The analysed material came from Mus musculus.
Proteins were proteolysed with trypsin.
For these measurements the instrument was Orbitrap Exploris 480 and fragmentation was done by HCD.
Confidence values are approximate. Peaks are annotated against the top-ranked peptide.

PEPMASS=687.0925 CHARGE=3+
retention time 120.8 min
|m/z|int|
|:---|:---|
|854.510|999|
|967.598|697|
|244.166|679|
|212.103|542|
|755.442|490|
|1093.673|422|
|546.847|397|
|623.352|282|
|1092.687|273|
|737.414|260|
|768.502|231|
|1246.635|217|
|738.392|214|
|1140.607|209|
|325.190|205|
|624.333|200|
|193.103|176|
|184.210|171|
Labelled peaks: int. PN 212.103, y2 244.166, int. LPN 325.190, y10^2 546.847, int. PNIQAV 623.352, b15-NH3^2 737.414, b8 755.442, y7 768.502, b9 854.510, b10 967.598, y10 1092.687
Likeliest peptide: KVTIAQGGVLPNIQAVLLPK (90%)
Molecular formula: C95H167N25O25 | Mass error: -0.4 ppm | Cleavages seen: 5 of 19 | Measured neutral mass: 2058.256 Da | Cleavage: one end was not made by the enzyme